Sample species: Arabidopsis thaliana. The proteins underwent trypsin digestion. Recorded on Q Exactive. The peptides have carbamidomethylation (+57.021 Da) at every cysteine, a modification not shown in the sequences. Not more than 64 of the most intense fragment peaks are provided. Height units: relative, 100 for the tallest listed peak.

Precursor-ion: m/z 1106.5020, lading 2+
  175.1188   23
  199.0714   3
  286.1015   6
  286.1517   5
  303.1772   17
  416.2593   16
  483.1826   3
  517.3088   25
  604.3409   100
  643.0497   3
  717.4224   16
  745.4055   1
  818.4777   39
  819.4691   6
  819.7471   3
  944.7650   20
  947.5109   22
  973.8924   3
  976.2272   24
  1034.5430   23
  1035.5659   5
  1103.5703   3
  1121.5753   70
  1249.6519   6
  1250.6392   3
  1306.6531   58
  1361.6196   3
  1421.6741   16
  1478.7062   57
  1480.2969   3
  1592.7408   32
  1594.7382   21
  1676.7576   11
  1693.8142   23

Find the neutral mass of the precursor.
The calculation (m/z − 1.00728) × 2 returns 2210.989 Da.

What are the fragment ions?
175.1188 y1
303.1772 y2
416.2593 y3
517.3088 y4
604.3409 y5
717.4224 y6
818.4777 y7
947.5109 y8
1034.5430 y9
1121.5753 y10
1249.6519 y11
1306.6531 y12
1421.6741 y13
1478.7062 y14
1592.7408 y15
1693.8142 y16
286.1517 y2-NH3
1103.5703 y10-H2O
1676.7576 y16-NH3
286.1015 b3-H2O

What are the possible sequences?
SSESGATNGDGQSSETISTIQR (confidence 99%)

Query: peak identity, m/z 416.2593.
That's y3 at m/z 416.2593, in other words the last 3 residues (IQR), charge 1+.